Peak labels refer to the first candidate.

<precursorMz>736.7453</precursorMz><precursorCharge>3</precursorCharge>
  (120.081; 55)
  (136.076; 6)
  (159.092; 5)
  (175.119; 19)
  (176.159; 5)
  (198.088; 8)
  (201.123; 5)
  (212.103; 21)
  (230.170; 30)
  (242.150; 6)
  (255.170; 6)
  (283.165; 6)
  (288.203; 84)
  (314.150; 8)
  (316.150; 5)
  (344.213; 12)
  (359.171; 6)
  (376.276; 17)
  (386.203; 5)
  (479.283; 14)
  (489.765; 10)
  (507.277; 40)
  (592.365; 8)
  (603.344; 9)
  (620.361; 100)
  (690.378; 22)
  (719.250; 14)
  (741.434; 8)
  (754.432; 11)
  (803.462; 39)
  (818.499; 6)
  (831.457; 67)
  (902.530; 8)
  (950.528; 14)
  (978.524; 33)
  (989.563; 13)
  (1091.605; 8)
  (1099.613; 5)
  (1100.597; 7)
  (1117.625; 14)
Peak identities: y1 175.12, y2 288.20, y5 603.34, y6 690.38, y7 803.46, y8 902.53, y9 989.56, y10 1117.63, b1 344.21, b2 507.28, b3 620.36, b5 831.46, b6 978.52, b7 1091.61, y3-NH3 386.20, y10-H2O 1099.61, y10-NH3 1100.60, a2 479.28, a3 592.37, a6 950.53, LS internal 201.12, PN internal 212.10, IQ internal 242.15, SID internal 316.15, PNF internal 359.17, immonium F 120.08, immonium Y 136.08, cleaved tag 230.17
Plausible peptides: {"(tmt)-NYLPNFIQSVLSSIDLR": 0.99}
Modified residues: a TMT 6/10/11-plex tag on the N-terminus | Elemental formula: C98[13C]4H163N24[15N]O29 | Mass error: -0.6 ppm | Explained intensity: 86% | Protein: Phosphoglucomutase-like protein 5 (PGM5, Q15124) | Location: 39-55 | Taxon: Homo sapiens | Measured neutral mass: 2207.214 Da

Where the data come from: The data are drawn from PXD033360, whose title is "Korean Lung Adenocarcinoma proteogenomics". The sample was prepared from Homo sapiens. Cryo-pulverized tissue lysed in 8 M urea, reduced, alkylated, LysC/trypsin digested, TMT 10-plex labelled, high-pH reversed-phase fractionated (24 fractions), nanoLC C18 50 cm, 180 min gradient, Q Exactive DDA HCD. The sample: material: lung tissue; clinical group: never-smoker lung adenocarcinoma without EGFR or ALK alteration; extract: tryptic peptides, high-pH reversed-phase fraction, global proteome; fraction: 10. Digestion: trypsin. Measured on Q Exactive (HCD).